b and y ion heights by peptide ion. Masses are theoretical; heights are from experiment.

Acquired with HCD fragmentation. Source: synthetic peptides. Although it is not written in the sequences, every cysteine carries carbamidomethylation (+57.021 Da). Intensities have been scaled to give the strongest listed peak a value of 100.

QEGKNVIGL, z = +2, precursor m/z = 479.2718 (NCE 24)
132.1019   21 (y1)
189.1234   100 (y2)
258.1085   11 (b2)
302.2074   14 (y3)
385.2138   14 (b7++)
413.7245   7 (b8++)
656.3362   18 (b6)
700.4352   32 (y7)
769.4203   25 (b7)
826.4418   4 (b8)
829.4778   7 (y8)

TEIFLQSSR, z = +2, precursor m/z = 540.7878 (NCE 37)
175.1190   9 (y1)
231.0975   100 (b2)
262.1510   4 (y2)
344.1816   13 (b3)
349.1830   14 (y3)
477.2416   30 (y4)
491.2500   2 (b4)
590.3256   51 (y5)
737.3940   89 (y6)
850.4781   59 (y7)
979.5208   3 (y8)

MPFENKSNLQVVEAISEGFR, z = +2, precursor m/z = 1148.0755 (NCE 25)
175.1190   18 (y1)
376.1689   18 (b3)
379.2088   64 (y3)
505.2115   19 (b4)
595.2834   86 (y5)
619.2545   23 (b5)
708.3675   29 (y6)
747.3494   84 (b6)
779.4046   49 (y7)
834.3815   18 (b7)
838.9520   16 (y15++)
895.9734   36 (y16++)
908.4472   85 (y8)
948.4244   18 (b8)
960.4947   28 (y17++)
1007.5156   57 (y9)
1034.0289   71 (y18++)
1061.5084   60 (b9)
1082.5553   36 (y19++)
1106.5841   59 (y10)
1189.5670   23 (b10)
1234.6426   64 (y11)
1288.6354   42 (b11)
1347.7267   29 (y12)
1387.7039   35 (b12)
1461.7697   34 (y13)
1516.7465   26 (b13)
1548.8016   100 (y14)
1676.8966   12 (y15)
1700.8677   40 (b15)

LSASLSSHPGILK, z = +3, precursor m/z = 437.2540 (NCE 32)
147.1128   25 (y1)
201.1234   40 (b2)
260.1969   20 (y2)
264.1812   2 (y5++)
272.1605   2 (b3)
332.7107   5 (y6++)
359.1925   3 (b4)
373.2809   2 (y3)
376.2267   6 (y7++)
419.7427   21 (y8++)
430.3024   9 (y4)
476.2847   14 (y9++)
519.8007   21 (y10++)
527.3552   100 (y5)
555.3193   9 (y11++)
598.8353   6 (y12++)
664.4141   16 (y6)
751.4461   27 (y7)
838.4781   70 (y8)
937.4738   6 (b10)
951.5622   14 (y9)
1038.5942   15 (y10)
1050.5579   2 (b11)

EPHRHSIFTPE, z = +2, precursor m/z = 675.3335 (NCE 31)
148.0604   14 (y1)
227.1026   3 (b2)
245.1132   100 (y2)
346.1609   14 (y3)
372.6805   3 (b6++)
429.2225   3 (b7++)
493.7563   10 (y8++)
502.7567   7 (b8++)
520.2626   2 (b4)
553.2805   10 (b9++)
562.2858   7 (y9++)
601.8069   2 (b10++)
610.8122   6 (y10++)
657.3216   9 (b5)
744.3536   2 (b6)
857.4377   4 (b7)
986.5054   5 (y8)
1004.5061   6 (b8)
1105.5537   7 (b9)
1123.5643   1 (y9)

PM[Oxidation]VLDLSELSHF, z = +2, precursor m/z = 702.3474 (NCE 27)
166.0863   2 (y1)
245.0954   100 (b2)
303.1452   37 (y2)
344.1638   55 (b3)
390.1772   24 (y3)
457.2479   25 (b4)
503.2613   13 (y4)
572.2748   26 (b5)
619.8079   30 (b11++)
632.3038   9 (y5)
653.8210   9 (y11++)
685.3589   8 (b6)
719.3359   29 (y6)
772.3909   3 (b7)
832.4199   23 (y7)
901.4335   6 (b8)
947.4469   38 (y8)
1014.5176   5 (b9)
1060.5310   41 (y9)
1101.5497   8 (b10)
1159.5994   45 (y10)
1306.6348   6 (y11)

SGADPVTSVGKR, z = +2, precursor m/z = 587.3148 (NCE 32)
145.0608   19 (b2)
175.1190   7 (y1)
216.0979   26 (b3)
303.2139   1 (y2)
324.1954   1 (y6++)
331.1248   38 (b4)
360.2354   9 (y3)
373.7296   1 (y7++)
422.2560   91 (y8++)
428.1776   5 (b5)
459.3038   5 (y4)
479.7694   19 (y9++)
515.2880   7 (y10++)
527.2460   5 (b6)
543.7988   5 (y11++)
546.3358   16 (y5)
628.2937   2 (b7)
647.3835   48 (y6)
746.4519   16 (y7)
843.5047   100 (y8)
958.5316   11 (y9)
1029.5687   2 (y10)

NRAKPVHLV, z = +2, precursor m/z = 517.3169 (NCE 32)
231.1703   5 (y2)
271.1513   2 (b2)
368.2292   10 (y3)
402.2354   100 (b7++)
458.7774   70 (b8++)
470.2834   9 (b4)
564.3504   3 (y5)
666.4045   19 (b6)
763.4825   2 (y7)
803.4635   13 (b7)

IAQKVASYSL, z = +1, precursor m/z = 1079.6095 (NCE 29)
185.1284   8 (b2)
313.1870   47 (b3)
441.2820   40 (b4)
540.3504   100 (b5)
611.3875   74 (b6)
639.3348   2 (y6)
698.4196   34 (b7)
767.4298   21 (y7)
861.4828   50 (b8)
895.4883   7 (y8)
948.5149   20 (b9)
966.5255   7 (y9)

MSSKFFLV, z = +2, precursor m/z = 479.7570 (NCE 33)
118.0863   100 (y1)
219.0798   45 (b2)
231.1703   49 (y2)
291.1412   3 (b5++)
306.1118   11 (b3)
364.6754   3 (b6++)
434.2068   14 (b4)
581.2752   49 (b5)
653.4021   5 (y5)
728.3436   87 (b6)
740.4341   31 (y6)
841.4277   15 (b7)

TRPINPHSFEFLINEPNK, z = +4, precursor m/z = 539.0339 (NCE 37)
147.1128   4 (y1)
244.1292   3 (y4++)
258.1561   6 (b2)
261.1557   9 (y2)
340.1979   6 (b6++)
358.2085   51 (y3)
408.7274   13 (b7++)
452.2434   33 (b8++)
468.2929   3 (b4)
487.2511   5 (y4)
525.7776   11 (b9++)
582.3358   22 (b5)
590.2989   100 (b10++)
601.2940   30 (y5)
663.8331   39 (b11++)
679.3886   3 (b6)
714.3781   17 (y6)
720.3751   4 (b12++)
816.4475   10 (b7)
827.4622   2 (y7)
903.4796   4 (b8)
1179.5906   2 (b10)

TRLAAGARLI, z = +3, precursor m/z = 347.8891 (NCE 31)
132.1019   7 (y1)
221.6423   3 (b4++)
236.6657   2 (y4++)
245.1860   3 (y2)
258.1561   31 (b2)
371.2401   36 (b3)
399.2407   12 (b8++)
401.2871   15 (y3)
442.2773   73 (b4)
470.8062   4 (y9++)
472.3242   21 (y4)
513.3143   9 (b5)
529.3456   100 (y5)
570.3358   5 (b6)
600.3828   30 (y6)
671.4199   3 (y7)

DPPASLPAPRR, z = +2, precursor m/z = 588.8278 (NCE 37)
175.1190   16 (y1)
213.0870   4 (b2)
298.6850   2 (y5++)
310.1397   2 (b3)
381.1768   1 (b4)
428.2728   2 (y3)
434.2616   2 (y8++)
482.7880   33 (y9++)
531.3143   100 (y10++)
596.3627   18 (y5)
709.4468   2 (y6)
796.4788   4 (y7)
867.5159   4 (y8)
964.5687   10 (y9)

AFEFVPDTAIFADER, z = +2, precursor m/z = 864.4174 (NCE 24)
219.1128   10 (b2)
304.1616   3 (y2)
348.1554   19 (b3)
490.2256   2 (y4)
495.2238   37 (b4)
567.7749   9 (y10++)
594.2922   37 (b5)
617.3091   4 (y11++)
637.2940   4 (y5)
750.3781   2 (y6)
821.4152   2 (y7)
922.4629   2 (y8)
1037.4899   1 (y9)
1134.5426   100 (y10)
1233.6110   6 (y11)
1380.6794   3 (y12)